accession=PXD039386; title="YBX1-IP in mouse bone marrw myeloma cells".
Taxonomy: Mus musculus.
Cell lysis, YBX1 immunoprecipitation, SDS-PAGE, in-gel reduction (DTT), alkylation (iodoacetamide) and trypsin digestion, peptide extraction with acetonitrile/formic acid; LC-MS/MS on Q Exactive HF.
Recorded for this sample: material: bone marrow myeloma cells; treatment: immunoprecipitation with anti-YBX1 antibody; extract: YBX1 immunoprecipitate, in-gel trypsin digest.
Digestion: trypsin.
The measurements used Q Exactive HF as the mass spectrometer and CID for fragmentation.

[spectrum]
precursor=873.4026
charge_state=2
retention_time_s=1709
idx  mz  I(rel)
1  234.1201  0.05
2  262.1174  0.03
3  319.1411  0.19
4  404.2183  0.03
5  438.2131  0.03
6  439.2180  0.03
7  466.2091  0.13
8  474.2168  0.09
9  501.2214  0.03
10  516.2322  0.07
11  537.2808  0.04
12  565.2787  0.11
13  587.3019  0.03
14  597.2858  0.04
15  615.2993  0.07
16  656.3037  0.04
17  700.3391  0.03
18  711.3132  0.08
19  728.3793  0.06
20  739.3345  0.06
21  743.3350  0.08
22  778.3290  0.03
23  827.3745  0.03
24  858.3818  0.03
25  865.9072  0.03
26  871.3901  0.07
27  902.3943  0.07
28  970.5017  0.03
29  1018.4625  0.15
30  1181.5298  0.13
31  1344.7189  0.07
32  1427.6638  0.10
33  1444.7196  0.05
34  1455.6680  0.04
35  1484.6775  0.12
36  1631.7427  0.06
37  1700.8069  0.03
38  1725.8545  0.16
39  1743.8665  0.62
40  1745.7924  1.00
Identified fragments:
a2	234.12
b2	262.12
b3	319.14
y4	404.22
a4	438.21
b4	466.21
a5	537.28
b5	565.28
y6	656.30
y7	743.34
y8	871.39
y9	1018.46
y10	1181.53
y12	1427.66
b13	1484.68
y14	1631.74
p	1745.79
Putative IDs:
  (cam)-GFGFVYFQSHDAADK - 0.80
  none of these - 0.20